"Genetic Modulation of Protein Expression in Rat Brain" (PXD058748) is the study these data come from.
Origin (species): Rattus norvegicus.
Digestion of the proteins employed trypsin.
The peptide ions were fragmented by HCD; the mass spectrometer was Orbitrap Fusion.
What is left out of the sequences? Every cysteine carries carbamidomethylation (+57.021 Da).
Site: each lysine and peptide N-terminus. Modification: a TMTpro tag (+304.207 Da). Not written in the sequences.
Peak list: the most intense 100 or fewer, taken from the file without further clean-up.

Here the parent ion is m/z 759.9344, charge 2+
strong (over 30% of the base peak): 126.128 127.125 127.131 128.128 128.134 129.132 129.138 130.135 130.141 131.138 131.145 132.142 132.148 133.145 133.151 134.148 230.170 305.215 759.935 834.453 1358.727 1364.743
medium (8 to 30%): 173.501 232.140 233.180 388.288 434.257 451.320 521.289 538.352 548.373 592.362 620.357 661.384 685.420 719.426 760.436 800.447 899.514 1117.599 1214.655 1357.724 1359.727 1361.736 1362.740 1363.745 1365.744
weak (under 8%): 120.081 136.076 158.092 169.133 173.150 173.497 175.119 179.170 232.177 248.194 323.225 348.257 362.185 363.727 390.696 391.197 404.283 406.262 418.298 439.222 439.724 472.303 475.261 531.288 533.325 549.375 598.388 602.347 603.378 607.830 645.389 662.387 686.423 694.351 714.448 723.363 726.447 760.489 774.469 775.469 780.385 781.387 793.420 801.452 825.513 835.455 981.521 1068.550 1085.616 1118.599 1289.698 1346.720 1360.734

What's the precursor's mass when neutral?
It is 1517.854 Da, since (m/z − 1.00728) × 2 gives that value.

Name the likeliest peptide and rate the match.
1. ESVVDFSK: secure, 99%

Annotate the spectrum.
tag reporter (132.142), tag reporter (128.128), tag reporter (129.138), tag reporter (130.141), tag reporter (126.128), tag reporter (131.145), tag reporter (127.131), prec++ (759.935), tag reporter (133.151), tag reporter (130.135), tag reporter (128.134), tag reporter (132.148), tag reporter (133.145), tag reporter (129.132), tag reporter (131.138), tag reporter (127.125), tag reporter (134.148), cleaved tag (305.215), b5 (834.453), y3 (685.420), prec++ M+1 (760.436), y1 (451.320), b3 (620.357), b1 (434.257), b2 (521.289), y4 (800.447), b4 (719.426), y2 (538.352), y5 (899.514), a3 (592.362), b6 (981.521), y7 (1085.616), b3-H2O (602.347), a1 (406.262), b7 (1068.550), F immonium (120.081), b5 M+1 (835.455), y3 M+1 (686.423), y4 M+1 (801.452)

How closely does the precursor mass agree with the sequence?
Calc. m/z 759.9366, error -2.9 ppm.

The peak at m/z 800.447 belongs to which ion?
At m/z 800.447: y4, corresponding to the last 4 residues (DFSK), charge 1+.

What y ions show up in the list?
y1, y2, y3, y4, y5 and y7.